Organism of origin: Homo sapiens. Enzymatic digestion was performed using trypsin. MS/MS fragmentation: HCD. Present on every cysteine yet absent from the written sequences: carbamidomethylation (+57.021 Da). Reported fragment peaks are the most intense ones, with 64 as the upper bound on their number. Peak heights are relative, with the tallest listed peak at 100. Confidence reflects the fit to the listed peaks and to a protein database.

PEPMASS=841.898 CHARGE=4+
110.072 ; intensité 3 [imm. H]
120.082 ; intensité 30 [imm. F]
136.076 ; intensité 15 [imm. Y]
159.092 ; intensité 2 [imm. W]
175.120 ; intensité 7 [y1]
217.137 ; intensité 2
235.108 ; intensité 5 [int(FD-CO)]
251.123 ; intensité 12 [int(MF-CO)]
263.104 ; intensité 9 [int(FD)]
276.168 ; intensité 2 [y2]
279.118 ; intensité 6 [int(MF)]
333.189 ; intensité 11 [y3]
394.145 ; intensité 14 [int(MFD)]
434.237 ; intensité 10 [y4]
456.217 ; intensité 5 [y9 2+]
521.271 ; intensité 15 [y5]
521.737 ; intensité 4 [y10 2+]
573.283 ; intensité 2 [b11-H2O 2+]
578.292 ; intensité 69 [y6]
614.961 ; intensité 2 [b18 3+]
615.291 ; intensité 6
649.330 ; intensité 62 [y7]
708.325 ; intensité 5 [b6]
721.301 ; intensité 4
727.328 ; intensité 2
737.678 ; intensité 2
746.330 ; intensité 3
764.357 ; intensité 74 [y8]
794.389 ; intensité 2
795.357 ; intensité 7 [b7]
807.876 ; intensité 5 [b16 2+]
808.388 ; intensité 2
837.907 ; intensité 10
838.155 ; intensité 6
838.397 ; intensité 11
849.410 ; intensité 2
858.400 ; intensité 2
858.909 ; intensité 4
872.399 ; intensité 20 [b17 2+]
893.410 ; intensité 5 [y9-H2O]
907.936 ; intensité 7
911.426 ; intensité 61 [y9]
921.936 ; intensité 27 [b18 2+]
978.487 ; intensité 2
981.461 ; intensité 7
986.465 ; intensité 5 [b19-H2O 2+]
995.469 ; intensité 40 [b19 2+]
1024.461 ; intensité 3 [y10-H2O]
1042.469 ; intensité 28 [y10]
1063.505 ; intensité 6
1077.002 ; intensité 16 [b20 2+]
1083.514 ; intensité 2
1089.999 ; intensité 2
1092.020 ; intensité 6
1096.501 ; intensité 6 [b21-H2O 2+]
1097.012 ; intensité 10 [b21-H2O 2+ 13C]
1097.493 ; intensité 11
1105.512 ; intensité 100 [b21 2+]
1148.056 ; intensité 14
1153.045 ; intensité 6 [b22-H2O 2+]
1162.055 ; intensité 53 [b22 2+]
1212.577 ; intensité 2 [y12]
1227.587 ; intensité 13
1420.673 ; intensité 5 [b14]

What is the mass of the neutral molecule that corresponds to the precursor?
Neutral mass = 4 × (m/z − 1.00728) = 3363.563 Da.

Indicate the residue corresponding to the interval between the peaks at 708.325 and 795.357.
gap=87.032; residue=serine (S); residue mass=87.032

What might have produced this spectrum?
WGQQAHSPLGTAADGHEVFYGIMFDAGSTGTR, 0.99